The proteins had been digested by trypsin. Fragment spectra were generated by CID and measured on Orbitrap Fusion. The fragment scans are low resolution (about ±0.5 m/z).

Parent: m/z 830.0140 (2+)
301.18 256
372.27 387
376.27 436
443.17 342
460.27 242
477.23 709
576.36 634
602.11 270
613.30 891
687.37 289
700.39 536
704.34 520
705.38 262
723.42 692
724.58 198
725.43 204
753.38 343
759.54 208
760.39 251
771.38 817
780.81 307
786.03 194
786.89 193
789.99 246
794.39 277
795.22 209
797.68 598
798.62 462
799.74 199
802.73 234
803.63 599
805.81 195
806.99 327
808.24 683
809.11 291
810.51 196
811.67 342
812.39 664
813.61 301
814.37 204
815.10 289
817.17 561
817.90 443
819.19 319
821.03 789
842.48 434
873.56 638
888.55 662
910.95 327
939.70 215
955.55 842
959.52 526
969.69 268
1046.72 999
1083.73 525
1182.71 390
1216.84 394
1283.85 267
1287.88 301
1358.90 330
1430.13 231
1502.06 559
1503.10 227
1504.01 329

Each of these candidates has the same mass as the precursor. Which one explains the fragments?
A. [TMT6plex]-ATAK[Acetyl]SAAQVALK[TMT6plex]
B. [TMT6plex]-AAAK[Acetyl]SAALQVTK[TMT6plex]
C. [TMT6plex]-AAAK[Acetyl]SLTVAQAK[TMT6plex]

Select B ([TMT6plex]-AAAK[Acetyl]SAALQVTK[TMT6plex]).

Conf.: 99%
Interpreted peaks:
  1046.72 y8+
  613.30 b4+
  955.55 b8+
  771.38 b6+
  821.03 prec-H2O++
  477.23 y2+
  888.55 y6+
  576.36 y3+
  700.39 b5+
  959.52 y7+
  1083.73 b9+
  704.34 y4+
  376.27 y1+
  842.48 b7+
  1216.84 y9+
  1182.71 b10+
  372.27 b2+
  753.38 b6-H2O+
  443.17 b3+
  1358.90 y11+
  1287.88 y10+
  687.37 y4-NH3+
  1283.85 b11+
  705.38 y4+ 13C
  301.18 b1+
  460.27 y2-NH3+